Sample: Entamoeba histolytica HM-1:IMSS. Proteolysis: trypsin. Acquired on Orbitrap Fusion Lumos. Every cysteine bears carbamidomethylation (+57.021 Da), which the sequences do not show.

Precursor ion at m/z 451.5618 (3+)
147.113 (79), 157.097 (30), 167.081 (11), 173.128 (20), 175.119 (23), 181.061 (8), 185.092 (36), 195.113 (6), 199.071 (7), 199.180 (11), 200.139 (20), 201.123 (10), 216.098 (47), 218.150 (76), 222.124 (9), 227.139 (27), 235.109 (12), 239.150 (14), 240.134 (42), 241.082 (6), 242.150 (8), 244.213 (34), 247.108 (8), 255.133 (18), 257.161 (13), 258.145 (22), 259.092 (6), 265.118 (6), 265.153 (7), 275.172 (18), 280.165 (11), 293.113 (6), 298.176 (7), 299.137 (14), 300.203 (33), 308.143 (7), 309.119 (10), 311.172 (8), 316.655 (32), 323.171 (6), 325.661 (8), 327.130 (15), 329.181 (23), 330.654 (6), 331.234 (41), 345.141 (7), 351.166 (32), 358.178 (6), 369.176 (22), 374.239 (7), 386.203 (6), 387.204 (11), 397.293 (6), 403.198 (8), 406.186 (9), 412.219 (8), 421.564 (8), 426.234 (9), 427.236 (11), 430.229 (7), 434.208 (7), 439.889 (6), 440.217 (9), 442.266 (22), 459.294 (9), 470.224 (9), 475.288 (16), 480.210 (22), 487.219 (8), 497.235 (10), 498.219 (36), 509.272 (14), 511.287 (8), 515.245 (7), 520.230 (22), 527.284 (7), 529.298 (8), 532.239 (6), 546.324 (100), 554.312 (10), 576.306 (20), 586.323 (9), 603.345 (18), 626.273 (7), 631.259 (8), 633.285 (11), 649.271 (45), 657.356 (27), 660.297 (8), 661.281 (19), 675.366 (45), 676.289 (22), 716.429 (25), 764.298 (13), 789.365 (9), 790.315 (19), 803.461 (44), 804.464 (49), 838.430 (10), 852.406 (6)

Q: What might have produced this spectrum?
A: QKEEYESQIAK (confident, 99%)

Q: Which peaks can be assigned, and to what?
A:
ion	m/z
y1	147.113
b3-NH3^2	185.092
y2-H2O	200.139
y2-NH3	201.123
y2	218.150
b2-H2O	239.150
b2-NH3	240.134
b2	257.161
y5-NH3^2	265.153
int(ESQ-H2O)	327.130
y6-H2O^2	329.181
b5-H2O^2	330.654
y3	331.234
int(ESQ)	345.141
b3-NH3	369.176
b3	386.203
y4-NH3	442.266
y4	459.294
b4-H2O	497.235
b4-NH3	498.219
b4	515.245
y5-NH3	529.298
y5	546.324
y6-H2O	657.356
b5-H2O	660.297
b5-NH3	661.281
y6	675.366
y7	838.430

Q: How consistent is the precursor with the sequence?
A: The error is +1.2 ppm, given a calculated m/z of 451.5613.

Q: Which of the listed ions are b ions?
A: b2, b3 and b4.

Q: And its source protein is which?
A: Myosin heavy chain (EHI_110180, C4LU72), residues 1189 to 1199.

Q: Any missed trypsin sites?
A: 1 missed, following K2.